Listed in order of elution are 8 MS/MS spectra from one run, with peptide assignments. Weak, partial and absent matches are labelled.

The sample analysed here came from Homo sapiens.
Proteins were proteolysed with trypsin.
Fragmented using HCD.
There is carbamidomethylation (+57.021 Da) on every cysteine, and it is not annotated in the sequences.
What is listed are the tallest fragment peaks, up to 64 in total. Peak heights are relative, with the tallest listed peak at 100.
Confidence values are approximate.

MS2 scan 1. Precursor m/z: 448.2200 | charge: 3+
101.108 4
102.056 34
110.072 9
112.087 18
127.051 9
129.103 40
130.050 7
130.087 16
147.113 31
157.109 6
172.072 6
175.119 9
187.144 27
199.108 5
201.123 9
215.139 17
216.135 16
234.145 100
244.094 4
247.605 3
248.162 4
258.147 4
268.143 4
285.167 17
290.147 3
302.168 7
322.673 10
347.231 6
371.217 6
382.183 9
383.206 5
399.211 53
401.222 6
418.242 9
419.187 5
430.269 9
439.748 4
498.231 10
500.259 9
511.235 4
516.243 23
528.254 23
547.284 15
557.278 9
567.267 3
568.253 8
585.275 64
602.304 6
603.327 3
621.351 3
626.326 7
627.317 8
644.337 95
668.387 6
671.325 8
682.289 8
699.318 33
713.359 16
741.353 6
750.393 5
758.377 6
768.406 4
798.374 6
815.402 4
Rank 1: RQNEGNPERDK
How sure: 99%
Calculated mass: 1341.6385 Da
Explained intensity: 64%
Bond coverage: 8 of 10
Fragment ions: 147.11 y1 +K | 418.24 y3 +RD | 547.28 y4 +E | 644.34 y5 +P | 322.67 y5^2+ | 758.38 y6 +N | 815.40 y7 +G | 285.17 b2 +RQ | 399.21 b3 +N | 528.25 b4 +E | 585.28 b5 +G | 699.32 b6 +N | 129.10 y1-18 | 130.09 y1-17 | 626.33 y5-18 | 627.32 y5-17 | 741.35 y6-17 | 798.37 y7-17 | 268.14 b2-17 | 382.18 b3-17 | 567.27 b5-18 | 568.25 b5-17 | 682.29 b6-17 | 371.22 a3 | 500.26 a4 | 557.28 a5 | 671.33 a6 | 172.07 internal-GN | 244.09 internal-NE | 383.21 internal-PER | 498.23 internal-PERD | 101.11 immonium K | 102.06 immonium E | 112.09 immonium R-17

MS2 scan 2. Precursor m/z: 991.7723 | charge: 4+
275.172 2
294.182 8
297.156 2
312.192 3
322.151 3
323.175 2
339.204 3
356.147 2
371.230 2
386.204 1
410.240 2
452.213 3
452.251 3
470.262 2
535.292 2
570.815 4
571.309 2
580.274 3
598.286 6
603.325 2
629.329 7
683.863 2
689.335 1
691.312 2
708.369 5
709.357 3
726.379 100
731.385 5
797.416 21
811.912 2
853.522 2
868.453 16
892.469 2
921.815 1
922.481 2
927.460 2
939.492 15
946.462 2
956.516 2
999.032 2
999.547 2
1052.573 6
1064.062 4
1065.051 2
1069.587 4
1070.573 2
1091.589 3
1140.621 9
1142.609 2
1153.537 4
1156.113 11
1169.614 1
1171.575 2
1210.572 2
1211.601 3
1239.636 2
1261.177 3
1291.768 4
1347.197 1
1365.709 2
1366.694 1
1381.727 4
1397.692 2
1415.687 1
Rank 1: SPHPAIQPLQAPQPAVHVQGQEPLTASMLAAAPPQEQK picked at isotope +1
How sure: 90%
Calculated mass: 3962.0473 Da
Explained intensity: 79%
Bond coverage: 18 of 37
Fragment ions: 275.17 y2 +QK | 629.33 y5 +PQE | 726.38 y6 +P | 797.42 y7 +A | 868.45 y8 +A | 939.49 y9 +A | 1052.57 y10 +L | 322.15 b3 +SPH | 603.33 b6 +PAI | 731.39 b7 +Q | 1069.59 b10 +PLQ | 535.29 b10^2+ | 1140.62 b11 +A | 570.82 b11^2+ | 1365.71 b13 +PQ | 999.03 b19^2+ | 1091.59 b21^2+ +GQ | 1156.11 b22^2+ +E | 1261.18 b24^2+ +PL | 1347.20 b26^2+ +TA | 386.20 y3-18 | 708.37 y6-18 | 709.36 y6-17 | 922.48 y9-17 | 1381.73 b27-18^2+ | 294.18 internal-PLT-18 | 297.16 internal-QAP | 312.19 internal-PLT | 339.20 internal-IQP | 410.24 internal-PAIQ | 452.21 internal-PPQE | 470.26 internal-PLTAS | 580.27 internal-PPQEQ

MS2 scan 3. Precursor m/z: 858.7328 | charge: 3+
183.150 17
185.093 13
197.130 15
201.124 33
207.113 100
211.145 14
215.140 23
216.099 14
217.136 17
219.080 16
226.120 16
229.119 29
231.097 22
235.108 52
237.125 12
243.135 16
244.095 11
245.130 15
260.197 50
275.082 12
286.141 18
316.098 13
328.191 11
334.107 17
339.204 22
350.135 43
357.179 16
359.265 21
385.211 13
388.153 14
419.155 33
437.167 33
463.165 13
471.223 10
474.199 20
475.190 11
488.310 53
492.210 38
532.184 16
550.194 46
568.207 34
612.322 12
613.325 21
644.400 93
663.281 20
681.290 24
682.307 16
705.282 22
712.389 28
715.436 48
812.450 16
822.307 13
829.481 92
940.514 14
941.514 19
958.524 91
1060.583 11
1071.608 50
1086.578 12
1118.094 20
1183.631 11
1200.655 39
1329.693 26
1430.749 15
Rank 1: SFDSMISTNCTEELENAGVEVLK picked at isotope +1
How sure: 90%
Calculated mass: 2572.1673 Da
Explained intensity: 78%
Bond coverage: 16 of 22
Fragment ions: 260.20 y2 +LK | 359.27 y3 +V | 488.31 y4 +E | 644.40 y6 +GV | 715.44 y7 +A | 829.48 y8 +N | 958.52 y9 +E | 1071.61 y10 +L | 1200.66 y11 +E | 1329.69 y12 +E | 1430.75 y13 +T | 235.11 b2 +SF | 350.14 b3 +D | 437.17 b4 +S | 568.21 b5 +M | 681.29 b6 +I | 812.45 y8-17 | 940.51 y9-18 | 1183.63 y11-17 | 419.16 b4-18 | 550.19 b5-18 | 663.28 b6-18 | 207.11 a2 | 201.12 internal-IS | 215.14 internal-EL-28 | 216.10 internal-TN | 217.14 internal-MI-28 | 219.08 internal-SM | 229.12 internal-VE | 231.10 internal-TE | 243.14 internal-EL | 244.10 internal-EN | 245.13 internal-MI | 275.08 internal-NC | 286.14 internal-GVE | 316.10 internal-DSM-18 | 334.11 internal-DSM | 357.18 internal-LEN | 385.21 internal-GVEV | 463.17 internal-STNC | 941.51 y9-18 M+1

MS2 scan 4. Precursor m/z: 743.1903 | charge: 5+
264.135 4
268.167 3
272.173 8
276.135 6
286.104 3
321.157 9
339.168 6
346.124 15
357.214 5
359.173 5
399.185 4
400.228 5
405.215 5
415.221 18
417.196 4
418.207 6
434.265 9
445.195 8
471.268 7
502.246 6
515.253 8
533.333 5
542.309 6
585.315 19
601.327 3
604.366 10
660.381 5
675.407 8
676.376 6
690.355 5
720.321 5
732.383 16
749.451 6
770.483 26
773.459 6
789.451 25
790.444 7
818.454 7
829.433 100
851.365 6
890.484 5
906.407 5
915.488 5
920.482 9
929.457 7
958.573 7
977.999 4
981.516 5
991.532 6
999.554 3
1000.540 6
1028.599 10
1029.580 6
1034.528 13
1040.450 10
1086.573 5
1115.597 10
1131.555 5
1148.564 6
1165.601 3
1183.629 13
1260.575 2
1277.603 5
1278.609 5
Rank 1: AVPIPPHPIYIPPSMM[Oxidation]EHTLPPPPSGLPFNAQPR
How sure: 45%
Lower-ranked matches: AVPIPPHPIYIPPSM[Oxidation]MEHTLPPPPSGLPFNAQPR (45%)
The fragments leave the site open.
Fragment ions for the first candidate: 272.17 y2 +PR | 400.23 y3 +Q | 471.27 y4 +A | 585.32 y5 +N | 732.38 y6 +F | 829.43 y7 +P | 415.22 y7^2+ | 999.55 y9 +GL | 1086.57 y10 +S | 1183.63 y11 +P | 268.17 b3 +AVP | 1165.60 y11-18 | 339.17 internal-PPSG | 359.17 internal-PFN | 542.31 internal-PIPPH

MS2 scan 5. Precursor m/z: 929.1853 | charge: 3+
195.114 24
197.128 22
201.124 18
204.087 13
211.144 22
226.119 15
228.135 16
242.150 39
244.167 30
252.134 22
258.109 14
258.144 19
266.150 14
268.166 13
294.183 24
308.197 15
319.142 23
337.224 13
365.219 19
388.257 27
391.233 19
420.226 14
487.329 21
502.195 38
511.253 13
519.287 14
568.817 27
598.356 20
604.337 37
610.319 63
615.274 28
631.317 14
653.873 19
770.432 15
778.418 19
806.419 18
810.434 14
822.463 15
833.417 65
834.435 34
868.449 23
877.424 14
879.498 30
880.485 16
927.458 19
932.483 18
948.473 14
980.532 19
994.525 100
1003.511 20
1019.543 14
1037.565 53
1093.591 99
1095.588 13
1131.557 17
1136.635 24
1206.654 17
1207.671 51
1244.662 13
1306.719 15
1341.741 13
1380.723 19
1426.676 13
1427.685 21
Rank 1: SPSPAAVSLGLGVAVVSSLVN[Deamidated]GSTFVLQK
How sure: 98%
Calculated mass: 2784.5273 Da
Explained intensity: 46%
Bond coverage: 16 of 28
Fragment ions: 388.26 y3 +LQK | 487.33 y4 +V | 244.17 y4^2+ | 822.46 y7 +STF | 879.50 y8 +G | 994.53 y9 +N[Deamidated] | 1093.59 y10 +V | 1206.65 y11 +L | 1380.72 y13 +SS | 511.25 b6 | 610.32 b7 +V | 810.43 b9 +SL | 980.53 b11 +GL | 1037.57 b12 +G | 1136.64 b13 +V | 1207.67 b14 +A | 1306.72 b15 +V | 258.14 y2-17 | 1019.54 b12-18 | 201.12 internal-SL | 228.14 internal-GLG | 242.15 internal-LQ

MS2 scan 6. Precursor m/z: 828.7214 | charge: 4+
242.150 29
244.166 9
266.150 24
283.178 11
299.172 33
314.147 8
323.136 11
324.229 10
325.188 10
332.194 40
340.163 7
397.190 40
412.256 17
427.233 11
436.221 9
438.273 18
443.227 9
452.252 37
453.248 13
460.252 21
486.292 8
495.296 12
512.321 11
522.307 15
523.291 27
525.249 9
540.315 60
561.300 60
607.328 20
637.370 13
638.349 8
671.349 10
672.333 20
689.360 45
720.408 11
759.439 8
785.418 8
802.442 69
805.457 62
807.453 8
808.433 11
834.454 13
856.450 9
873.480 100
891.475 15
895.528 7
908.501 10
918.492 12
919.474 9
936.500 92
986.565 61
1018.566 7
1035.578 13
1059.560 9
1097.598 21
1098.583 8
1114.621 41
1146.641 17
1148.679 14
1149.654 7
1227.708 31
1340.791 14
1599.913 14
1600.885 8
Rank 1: QGLLGAPPAMPLLNGPALSTALLQLALQTQGQK picked at isotope +1
How sure: 65%
Lower-ranked matches: QGLLGAPPAMPLLN[Deamidated]GPALSTALLQLALQTQGQK (25%)
The extra dalton could be deamidation or an isotope peak.
Fragment ions for the first candidate: 332.19 y3 +GQK | 460.25 y4 +Q | 561.30 y5 +T | 689.36 y6 +Q | 802.44 y7 +L | 873.48 y8 +A | 986.57 y9 +L | 1114.62 y10 +Q | 1227.71 y11 +L | 1340.79 y12 +L | 1599.91 y15 +STA | 299.17 b3 +QGL | 412.26 b4 +L | 540.32 b6 +GA | 637.37 b7 +P | 805.46 b9 +PA | 936.50 b10 +M | 1146.64 b12 +PL | 443.23 y4-17 | 671.35 y6-18 | 672.33 y6-17 | 785.42 y7-17 | 856.45 y8-17 | 1097.60 y10-17 | 452.25 b5-17 | 522.31 b6-18 | 523.29 b6-17 | 918.49 b10-18 | 919.47 b10-17 | 512.32 a6 | 908.50 a10 | 242.15 internal-LQ | 266.15 internal-APP | 314.15 internal-QGQ | 324.23 internal-PLL | 340.16 internal-NGPA | 397.19 internal-PPAM | 438.27 internal-PLLN | 495.30 internal-PLLNG | 607.33 internal-PPAMPL

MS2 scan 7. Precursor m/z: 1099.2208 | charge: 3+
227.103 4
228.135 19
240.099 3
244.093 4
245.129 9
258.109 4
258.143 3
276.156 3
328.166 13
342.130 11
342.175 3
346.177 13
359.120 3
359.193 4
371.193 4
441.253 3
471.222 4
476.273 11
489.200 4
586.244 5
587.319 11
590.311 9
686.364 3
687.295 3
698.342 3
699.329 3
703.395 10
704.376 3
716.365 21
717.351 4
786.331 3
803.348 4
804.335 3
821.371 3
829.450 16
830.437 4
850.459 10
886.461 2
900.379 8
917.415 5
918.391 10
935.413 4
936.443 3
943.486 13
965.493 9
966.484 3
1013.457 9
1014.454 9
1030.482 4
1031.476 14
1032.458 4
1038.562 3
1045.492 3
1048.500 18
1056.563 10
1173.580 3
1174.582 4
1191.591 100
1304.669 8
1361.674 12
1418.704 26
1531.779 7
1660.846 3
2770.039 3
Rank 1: NLNEDTTFLPFTLQELGGLPEDFLNSLEK picked at isotope +1
How sure: 85%
Lower-ranked matches: anything else (15%)
Calculated mass: 3293.6344 Da
Explained intensity: 77%
Bond coverage: 19 of 28
Fragment ions: 276.16 y2 +EK | 476.27 y4 +SL | 590.31 y5 +N | 703.40 y6 +L | 850.46 y7 +F | 965.49 y8 +D | 1191.59 y10 +PE | 1304.67 y11 +L | 1361.67 y12 +G | 1418.70 y13 +G | 1531.78 y14 +L | 1660.85 y15 +E | 228.14 b2 +NL | 342.18 b3 +N | 471.22 b4 +E | 586.24 b5 +D | 687.30 b6 +T | 935.41 b8 +TF | 1048.50 b9 +L | 258.14 y2-18 | 686.36 y6-17 | 1173.58 y10-18 | 1174.58 y10-17 | 917.42 b8-18 | 918.39 b8-17 | 1030.48 b9-18 | 1031.48 b9-17 | 227.10 internal-PE | 240.10 internal-QE-18 | 244.09 internal-NE | 245.13 internal-PF | 258.11 internal-QE | 328.17 internal-PFT-18 | 342.13 internal-PED | 346.18 internal-PFT | 359.12 internal-NED | 371.19 internal-LQE | 489.20 internal-PEDF | 587.32 internal-PFTLQ | 716.37 internal-PFTLQE

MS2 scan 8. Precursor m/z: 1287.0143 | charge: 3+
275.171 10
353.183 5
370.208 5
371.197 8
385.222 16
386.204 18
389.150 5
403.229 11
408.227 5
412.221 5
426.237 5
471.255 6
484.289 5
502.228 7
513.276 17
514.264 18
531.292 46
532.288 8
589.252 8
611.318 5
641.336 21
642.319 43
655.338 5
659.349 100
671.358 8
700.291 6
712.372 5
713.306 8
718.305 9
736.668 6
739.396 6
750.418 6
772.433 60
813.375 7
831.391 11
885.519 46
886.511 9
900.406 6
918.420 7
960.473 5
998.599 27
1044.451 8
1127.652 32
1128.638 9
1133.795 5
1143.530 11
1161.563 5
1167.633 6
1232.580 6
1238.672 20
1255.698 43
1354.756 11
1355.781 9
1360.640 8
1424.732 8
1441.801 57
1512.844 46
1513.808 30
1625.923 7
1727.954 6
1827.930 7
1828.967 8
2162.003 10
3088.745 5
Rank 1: MEAGLSELSGSVAQTVTQLQTTLASVQELLIQQQQK picked at isotope +1
How sure: 85%
Lower-ranked matches: anything else (15%)
Calculated mass: 3857.0092 Da
Explained intensity: 76%
Bond coverage: 21 of 35
Fragment ions: 275.17 y2 +QK | 403.23 y3 +Q | 531.29 y4 +Q | 659.35 y5 +Q | 772.43 y6 +I | 885.52 y7 +L | 998.60 y8 +L | 1127.65 y9 +E | 1255.70 y10 +Q | 1354.76 y11 +V | 1441.80 y12 +S | 1512.84 y13 +A | 1625.92 y14 +L | 389.15 b4 | 502.23 b5 +L | 718.31 b7 +SE | 831.39 b8 +L | 918.42 b9 +S | 1161.56 b12 +GSV | 1232.58 b13 +A | 1360.64 b14 +Q | 385.22 y3-18 | 386.20 y3-17 | 513.28 y4-18 | 514.26 y4-17 | 642.32 y5-17 | 1238.67 y10-17 | 700.29 b7-18 | 813.38 b8-18 | 900.41 b9-18 | 1044.45 b11-18 | 1143.53 b12-18 | 370.21 internal-QLQ | 471.26 internal-TQLQ